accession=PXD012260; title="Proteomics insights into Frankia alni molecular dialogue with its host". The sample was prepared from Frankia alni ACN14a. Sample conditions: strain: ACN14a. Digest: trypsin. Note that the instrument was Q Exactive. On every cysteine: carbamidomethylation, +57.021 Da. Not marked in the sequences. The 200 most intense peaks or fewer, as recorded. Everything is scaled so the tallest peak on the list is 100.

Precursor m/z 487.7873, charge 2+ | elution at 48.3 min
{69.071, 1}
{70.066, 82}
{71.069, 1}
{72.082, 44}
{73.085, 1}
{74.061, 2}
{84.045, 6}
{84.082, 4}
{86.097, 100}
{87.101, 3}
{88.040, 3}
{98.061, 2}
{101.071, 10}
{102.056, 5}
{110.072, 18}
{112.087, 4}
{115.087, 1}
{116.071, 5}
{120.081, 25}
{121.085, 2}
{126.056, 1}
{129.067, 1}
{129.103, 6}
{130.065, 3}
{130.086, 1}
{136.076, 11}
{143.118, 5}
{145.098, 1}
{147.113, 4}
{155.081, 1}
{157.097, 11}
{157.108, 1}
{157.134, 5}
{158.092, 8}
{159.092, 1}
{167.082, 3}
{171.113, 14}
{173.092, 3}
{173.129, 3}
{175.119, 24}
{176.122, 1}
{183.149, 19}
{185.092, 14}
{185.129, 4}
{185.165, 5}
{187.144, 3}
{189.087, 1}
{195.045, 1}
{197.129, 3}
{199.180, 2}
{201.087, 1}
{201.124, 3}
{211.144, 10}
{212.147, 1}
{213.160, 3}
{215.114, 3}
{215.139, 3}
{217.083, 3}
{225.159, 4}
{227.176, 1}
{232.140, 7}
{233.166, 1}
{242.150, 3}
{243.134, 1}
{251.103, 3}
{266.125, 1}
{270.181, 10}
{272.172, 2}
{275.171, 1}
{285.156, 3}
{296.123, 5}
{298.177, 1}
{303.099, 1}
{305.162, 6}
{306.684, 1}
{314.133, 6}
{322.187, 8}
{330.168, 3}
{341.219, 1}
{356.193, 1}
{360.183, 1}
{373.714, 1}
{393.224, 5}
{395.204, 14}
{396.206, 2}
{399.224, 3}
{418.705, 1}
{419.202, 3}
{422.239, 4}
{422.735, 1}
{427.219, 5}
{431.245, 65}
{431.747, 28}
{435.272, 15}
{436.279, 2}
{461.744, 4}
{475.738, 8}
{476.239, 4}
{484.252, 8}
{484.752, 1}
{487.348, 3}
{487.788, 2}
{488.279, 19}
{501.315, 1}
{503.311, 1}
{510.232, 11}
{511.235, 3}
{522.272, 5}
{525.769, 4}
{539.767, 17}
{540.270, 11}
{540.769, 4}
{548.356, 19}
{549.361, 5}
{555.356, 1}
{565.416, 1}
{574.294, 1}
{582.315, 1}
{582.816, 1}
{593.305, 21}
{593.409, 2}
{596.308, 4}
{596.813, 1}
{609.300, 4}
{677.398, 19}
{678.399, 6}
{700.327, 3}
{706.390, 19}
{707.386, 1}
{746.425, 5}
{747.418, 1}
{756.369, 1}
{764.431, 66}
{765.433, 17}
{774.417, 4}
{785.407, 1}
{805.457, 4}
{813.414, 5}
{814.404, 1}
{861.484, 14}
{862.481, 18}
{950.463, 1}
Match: LPSEIIFR, probability 0.99
Explained intensity: 60%
Protein match: Amidohydrolase-related domain-containing protein (FRAAL2634, Q0RMH1)
Residues the ladder does not order: none
Explained peaks:
m/z 70.066: immonium P
m/z 71.069: immonium P+i
m/z 84.045: immonium E-H2O
m/z 86.097: immonium L/I
m/z 87.101: immonium L/I+i
m/z 102.056: immonium E
m/z 112.087: immonium R-NH3
m/z 120.081: immonium F
m/z 121.085: immonium F+i
m/z 157.097: internal-PS-CO
m/z 157.108: y1-H2O
m/z 158.092: y1-NH3
m/z 167.082: internal-PS-H2O
m/z 175.119: y1
m/z 176.122: y1+i
m/z 183.149: a2
m/z 185.092: internal-PS
m/z 189.087: internal-SE-CO
m/z 199.180: internal-II-CO
m/z 211.144: b2
m/z 212.147: b2+i
m/z 215.139: internal-EI-CO
m/z 217.083: internal-SE
m/z 227.176: internal-II
m/z 243.134: internal-EI
m/z 270.181: a3
m/z 296.123: internal-PSE-H2O
m/z 298.177: b3
m/z 305.162: y2-NH3
m/z 314.133: internal-PSE
m/z 322.187: y2
m/z 330.168: internal-SEI
m/z 373.714: y6-H2O(2+)
m/z 399.224: a4
m/z 422.239: y7-H2O(2+)
m/z 422.735: y7-NH3(2+)
m/z 427.219: b4
m/z 431.245: y7(2+)
m/z 431.747: y7(2+)+i
m/z 435.272: y3
m/z 436.279: y3+i
m/z 487.788: p(2+)
m/z 548.356: y4
m/z 549.361: y4+i
m/z 677.398: y5
m/z 678.399: y5+i
m/z 746.425: y6-H2O
m/z 764.431: y6
m/z 765.433: y6+i
m/z 861.484: y7